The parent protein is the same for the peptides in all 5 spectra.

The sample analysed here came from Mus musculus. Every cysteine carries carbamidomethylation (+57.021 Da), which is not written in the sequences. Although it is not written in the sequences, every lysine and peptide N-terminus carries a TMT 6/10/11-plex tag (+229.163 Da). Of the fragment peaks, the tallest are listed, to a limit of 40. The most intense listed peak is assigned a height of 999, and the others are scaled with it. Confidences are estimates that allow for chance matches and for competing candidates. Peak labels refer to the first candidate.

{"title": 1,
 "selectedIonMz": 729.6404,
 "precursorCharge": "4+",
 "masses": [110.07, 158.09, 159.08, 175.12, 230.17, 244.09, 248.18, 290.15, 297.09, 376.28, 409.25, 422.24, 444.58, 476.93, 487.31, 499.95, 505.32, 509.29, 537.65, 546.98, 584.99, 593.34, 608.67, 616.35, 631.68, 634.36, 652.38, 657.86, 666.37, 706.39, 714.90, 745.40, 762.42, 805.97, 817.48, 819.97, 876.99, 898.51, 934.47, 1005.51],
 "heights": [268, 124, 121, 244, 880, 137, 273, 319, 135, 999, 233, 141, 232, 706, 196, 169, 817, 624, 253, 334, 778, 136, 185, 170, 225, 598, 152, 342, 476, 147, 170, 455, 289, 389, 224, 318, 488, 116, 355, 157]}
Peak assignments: 376.28 [y(1)], 505.32 [y(2)], 634.36 [y(3)], 762.42 [y(4)], 934.47 [y(6)], 1005.51 [y(7)], 817.48 [b(3)], 409.25 [b(3)(2+)], 666.37 [b(8)(2+)], 444.58 [b(8)(3+)], 714.90 [b(9)(2+)], 476.93 [b(9)(3+)], 509.29 [b(10)(3+)], 819.97 [b(11)(2+)], 546.98 [b(11)(3+)], 876.99 [b(12)(2+)], 584.99 [b(12)(3+)], 608.67 [b(13)(3+)], 487.31 [y(2)-H2O], 616.35 [y(3)-H2O], 745.40 [y(4)-NH3], 593.34 [b(7)-NH3(2+)], 657.86 [b(8)-NH3(2+)], 706.39 [b(9)-NH3(2+)], 159.08 [GT internal], 244.09 [DQ internal], 422.24 [PPLN internal], 230.17 [cleaved tag]
Likeliest peptide: DKN(deam)GTRAEPPLNASAGDQEEK (confident)

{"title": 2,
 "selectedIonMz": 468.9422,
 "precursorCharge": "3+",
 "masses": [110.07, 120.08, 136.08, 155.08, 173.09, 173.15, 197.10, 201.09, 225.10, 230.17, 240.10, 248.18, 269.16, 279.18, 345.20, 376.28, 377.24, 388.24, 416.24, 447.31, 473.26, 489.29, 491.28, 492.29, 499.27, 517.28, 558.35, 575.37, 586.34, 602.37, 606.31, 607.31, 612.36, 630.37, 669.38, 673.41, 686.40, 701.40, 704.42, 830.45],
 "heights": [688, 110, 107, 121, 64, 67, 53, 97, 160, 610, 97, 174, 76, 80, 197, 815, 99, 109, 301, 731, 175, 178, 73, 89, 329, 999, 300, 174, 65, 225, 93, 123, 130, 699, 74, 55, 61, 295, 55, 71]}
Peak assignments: 376.28 [y(1)], 447.31 [y(2)], 575.37 [y(3)], 704.42 [y(4)], 345.20 [b(1)], 416.24 [b(2)], 517.28 [b(3)], 630.37 [b(4)], 701.40 [b(5)], 830.45 [b(6)], 558.35 [y(3)-NH3], 686.40 [y(4)-H2O], 499.27 [b(3)-H2O], 612.36 [b(4)-H2O], 489.29 [a(3)], 602.37 [a(4)], 673.41 [a(5)], 155.08 [AT-H2O internal], 173.09 [AT internal], 201.09 [AE internal], 230.17 [cleaved tag]
Likeliest peptide: N(deam)ATLAEQAK (confident)

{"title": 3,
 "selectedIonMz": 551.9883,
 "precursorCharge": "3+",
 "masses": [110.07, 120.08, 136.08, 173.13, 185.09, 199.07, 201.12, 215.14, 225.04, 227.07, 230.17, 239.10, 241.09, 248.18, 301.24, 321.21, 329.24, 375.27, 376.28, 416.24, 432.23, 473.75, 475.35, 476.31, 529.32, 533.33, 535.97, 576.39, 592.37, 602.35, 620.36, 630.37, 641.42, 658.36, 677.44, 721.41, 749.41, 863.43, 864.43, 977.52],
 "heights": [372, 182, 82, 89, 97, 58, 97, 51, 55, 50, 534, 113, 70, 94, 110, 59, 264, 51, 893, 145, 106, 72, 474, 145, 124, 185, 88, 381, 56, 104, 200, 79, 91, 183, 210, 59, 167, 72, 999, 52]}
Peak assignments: 376.28 [y(1)], 475.35 [y(2)], 576.39 [y(3)], 677.44 [y(4)], 329.24 [b(1)], 476.31 [b(2)], 533.33 [b(3)], 620.36 [b(4)], 749.41 [b(5)], 864.43 [b(6)], 977.52 [b(7)], 602.35 [b(4)-H2O], 301.24 [a(1)], 592.37 [a(4)], 721.41 [a(5)], 173.13 [TV-CO internal], 201.12 [TV internal], 215.14 [LT internal], 120.08 [F immonium], 230.17 [cleaved tag]
Likeliest peptide: VFGSQ(deam)N(deam)LTTVK (confident)

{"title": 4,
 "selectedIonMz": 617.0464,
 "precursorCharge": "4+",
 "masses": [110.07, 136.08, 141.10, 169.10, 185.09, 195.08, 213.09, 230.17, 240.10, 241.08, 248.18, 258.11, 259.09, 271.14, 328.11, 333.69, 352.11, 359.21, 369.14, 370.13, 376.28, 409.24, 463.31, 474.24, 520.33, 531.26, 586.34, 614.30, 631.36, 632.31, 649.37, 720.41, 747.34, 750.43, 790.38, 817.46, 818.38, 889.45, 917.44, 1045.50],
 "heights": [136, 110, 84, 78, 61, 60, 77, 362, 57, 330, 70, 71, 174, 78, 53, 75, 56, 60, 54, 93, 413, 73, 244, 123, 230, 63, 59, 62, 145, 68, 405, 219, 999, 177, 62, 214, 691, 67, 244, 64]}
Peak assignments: 376.28 [y(1)], 463.31 [y(2)], 520.33 [y(3)], 649.37 [y(4)], 720.41 [y(5)], 817.46 [y(6)], 409.24 [y(6)(2+)], 359.21 [b(1)], 474.24 [b(2)], 531.26 [b(3)], 632.31 [b(4)], 747.34 [b(5)], 818.38 [b(6)], 917.44 [b(7)], 1045.50 [b(8)], 631.36 [y(4)-H2O], 614.30 [b(4)-H2O], 790.38 [a(6)], 889.45 [a(7)], 141.10 [PA-CO internal], 169.10 [PA internal], 185.09 [SP internal], 240.10 [QE-H2O internal], 241.08 [EE-H2O internal], 258.11 [QE internal], 259.09 [EE internal], 230.17 [cleaved tag]
Likeliest peptide: EN(deam)GTDAVQEEEESPAEGSK (confident)

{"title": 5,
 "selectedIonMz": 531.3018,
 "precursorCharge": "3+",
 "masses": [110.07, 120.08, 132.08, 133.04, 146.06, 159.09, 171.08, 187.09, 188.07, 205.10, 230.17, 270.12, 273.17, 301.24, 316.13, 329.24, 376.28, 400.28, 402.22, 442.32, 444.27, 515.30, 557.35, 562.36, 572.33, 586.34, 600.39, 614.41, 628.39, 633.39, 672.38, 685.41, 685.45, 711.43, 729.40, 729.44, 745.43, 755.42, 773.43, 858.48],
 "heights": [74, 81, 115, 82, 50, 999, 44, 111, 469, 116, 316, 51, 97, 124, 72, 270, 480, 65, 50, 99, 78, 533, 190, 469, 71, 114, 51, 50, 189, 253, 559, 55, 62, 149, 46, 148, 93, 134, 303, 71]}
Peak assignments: 376.28 [y(1)], 562.36 [y(2)], 633.39 [y(3)], 329.24 [b(1)], 442.32 [b(2)], 557.35 [b(3)], 672.38 [b(4)], 773.43 [b(5)], 273.17 [y(2)-NH3(2+)], 755.42 [b(5)-H2O], 301.24 [a(1)], 745.43 [a(5)], 159.09 [W immonium], 230.17 [cleaved tag]
Likeliest peptide: VIN(deam)DTWAWK (confident)

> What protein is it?
Hypoxia up-regulated protein 1 (Hyou1, Q9JKR6).

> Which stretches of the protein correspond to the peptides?
VFGSQNLTTVK (510-520), ENGTDAVQEEEESPAEGSK (595-613), VINDTWAWK (860-868), NATLAEQAK (869-877), DKNGTRAEPPLNASAGDQEEK (920-940).

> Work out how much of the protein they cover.
69 of 999 residues, which is 7%.